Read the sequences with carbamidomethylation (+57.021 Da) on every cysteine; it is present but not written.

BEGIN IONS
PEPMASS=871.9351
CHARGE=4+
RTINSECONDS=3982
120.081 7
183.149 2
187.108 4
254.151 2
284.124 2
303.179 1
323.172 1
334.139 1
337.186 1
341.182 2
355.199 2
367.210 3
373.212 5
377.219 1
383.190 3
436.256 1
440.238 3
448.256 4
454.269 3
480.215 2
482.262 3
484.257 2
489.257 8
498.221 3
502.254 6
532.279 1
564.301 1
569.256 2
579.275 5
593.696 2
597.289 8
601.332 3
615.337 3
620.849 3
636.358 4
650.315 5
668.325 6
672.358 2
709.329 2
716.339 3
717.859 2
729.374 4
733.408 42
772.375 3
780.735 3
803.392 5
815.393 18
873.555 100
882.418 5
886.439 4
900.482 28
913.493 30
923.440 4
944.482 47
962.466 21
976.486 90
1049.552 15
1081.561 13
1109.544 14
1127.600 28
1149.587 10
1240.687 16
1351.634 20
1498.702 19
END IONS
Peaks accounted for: 120.081 [imm(F)], 187.108 [a2], 254.151 [int PGV], 284.124 [int PDA], 303.179 [y2], 334.139 [int DAF], 341.182 [int PGVS], 367.210 [y6++], 440.238 [y3], 454.269 [int PGVSL], 480.215 [b5-H2O], 482.262 [int PDAVV], 489.257 [y8++], 498.221 [b5], 579.275 [b6-H2O], 597.289 [b6], 601.332 [int PGVSLF], 636.358 [y5], 733.408 [y6], 882.418 [b9], 976.486 [y18++], 1081.561 [y20++], 1149.587 [y10], 1351.634 [y12], 1498.702 [y13]
Top candidate: DVPDAVVDAFFFPIPGVSLFSDTAPM[+15.9949]PPVHQR
Certainty: strong, 90%
Modifications: oxidation on M26
Elemental formula: C162H238N38O46S
Calculated monoisotopic mass: 3483.7173 Da
Share of listed intensity explained: 39%
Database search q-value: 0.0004
Protein match: 3-hydroxyisobutyryl-CoA hydrolase (PPAR00522_LOCUS14719, A0A7S0YNW8)
Protein positions: 364-395
Observed mass: 3483.711 Da
Order not shown by the fragments: D1-A5, V7-A9, P13-I14, P15-L19, S21-D22, T23-A24, P25-M26, P28-V29, Q31-R32

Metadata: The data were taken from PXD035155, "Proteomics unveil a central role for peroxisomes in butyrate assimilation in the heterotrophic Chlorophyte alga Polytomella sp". The sample was sourced from Polytomella sp. SAG 198.80. Sample conditions: strain: SAG 198.80; material: cells; medium: HBP medium with butyrate (1 gC/L); time: exponential growth phase. Enzymatic digestion was performed using trypsin. What were the spectra measured on? Q Exactive HF.